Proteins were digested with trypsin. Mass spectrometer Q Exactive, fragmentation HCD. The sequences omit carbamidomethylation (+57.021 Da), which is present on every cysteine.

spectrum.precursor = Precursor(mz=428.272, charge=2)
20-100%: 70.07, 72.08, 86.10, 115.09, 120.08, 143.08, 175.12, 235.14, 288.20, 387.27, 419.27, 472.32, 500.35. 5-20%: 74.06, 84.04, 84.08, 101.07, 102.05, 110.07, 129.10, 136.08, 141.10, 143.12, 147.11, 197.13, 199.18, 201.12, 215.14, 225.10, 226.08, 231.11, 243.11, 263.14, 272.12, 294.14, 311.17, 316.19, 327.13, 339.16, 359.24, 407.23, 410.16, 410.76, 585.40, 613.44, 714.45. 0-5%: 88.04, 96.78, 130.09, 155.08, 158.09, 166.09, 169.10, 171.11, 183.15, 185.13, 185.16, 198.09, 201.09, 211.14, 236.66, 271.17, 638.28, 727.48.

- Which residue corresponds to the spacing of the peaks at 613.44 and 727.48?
  The gap is 114.04, which matches asparagine (N), residue mass 114.04.

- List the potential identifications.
  1. QNILVLR (confidence 99%)

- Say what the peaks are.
  72.08 is immonium V, 84.04 is immonium Q-NH3, 86.10 is immonium L/I, 101.07 is a1, 158.09 is y1-NH3, 175.12 is y1, 225.10 is b2-H2O, 226.08 is b2-NH3, 243.11 is b2, 271.17 is y2-NH3, 288.20 is y2, 339.16 is b3-NH3, 387.27 is y3, 419.27 is prec-H2O(2+), 500.35 is y4, 613.44 is y5, 727.48 is y6

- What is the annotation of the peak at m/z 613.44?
  The peak at m/z 613.44 is the ion y5, which here means the last 5 residues (ILVLR), charge 1+.